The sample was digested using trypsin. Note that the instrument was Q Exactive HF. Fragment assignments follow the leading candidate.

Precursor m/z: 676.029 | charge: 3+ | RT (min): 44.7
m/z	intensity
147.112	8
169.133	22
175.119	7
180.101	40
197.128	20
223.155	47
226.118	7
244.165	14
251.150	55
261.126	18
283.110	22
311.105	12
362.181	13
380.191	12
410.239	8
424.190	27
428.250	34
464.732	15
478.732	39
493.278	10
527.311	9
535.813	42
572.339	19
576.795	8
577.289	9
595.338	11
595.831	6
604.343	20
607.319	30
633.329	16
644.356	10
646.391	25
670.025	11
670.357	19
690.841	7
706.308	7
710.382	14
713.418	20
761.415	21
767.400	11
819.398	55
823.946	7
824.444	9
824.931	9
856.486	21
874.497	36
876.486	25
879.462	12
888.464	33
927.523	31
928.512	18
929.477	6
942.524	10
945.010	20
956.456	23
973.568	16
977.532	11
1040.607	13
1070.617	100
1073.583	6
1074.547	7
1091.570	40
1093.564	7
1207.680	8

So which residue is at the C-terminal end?
K = lysine.

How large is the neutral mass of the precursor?
The value is 2025.065 Da, the product of (m/z − 1.00728) and 3.

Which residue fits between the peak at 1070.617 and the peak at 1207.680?
The gap is 137.063, which matches histidine (H), residue mass 137.059.

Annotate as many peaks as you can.
147.112 = y1 | 169.133 = int(PV-CO) | 197.128 = int(PV) | 223.155 = a2 | 251.150 = b2 | 362.181 = b3-H2O | 380.191 = b3 | 478.732 = b8(2+) | 493.278 = b4 | 535.813 = y9(2+) | 576.795 = b10(2+) | 595.338 = y10-H2O(2+) | 595.831 = y10-NH3(2+) | 604.343 = y10(2+) | 607.319 = b5 | 633.329 = b11(2+) | 646.391 = y5 | 670.025 = precursor-H2O(3+) | 670.357 = precursor-NH3(3+) | 690.841 = b12(2+) | 710.382 = y12(2+) | 761.415 = y6 | 767.400 = y13(2+) | 819.398 = b7 | 823.946 = y14(2+) | 824.444 = y14(2+) isotope | 856.486 = y7-H2O | 874.497 = y7 | 879.462 = y15-H2O(2+) | 888.464 = y15(2+) | 945.010 = y16(2+) | 956.456 = b8 | 973.568 = y8 | 1070.617 = y9 | 1207.680 = y10

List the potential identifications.
HLEINPDHPVIDTLREK
ID confidence: 99%
Lower-ranked matches: none close
Likely co-fragmented peptide: IM[Oxidation]NTYSVVPSPK (2+), giving 244.165 = y2 | 261.126 = b2 | 428.250 = y4 | 713.418 = y7 | 876.486 = y8 | 977.532 = y9 | 1091.570 = y10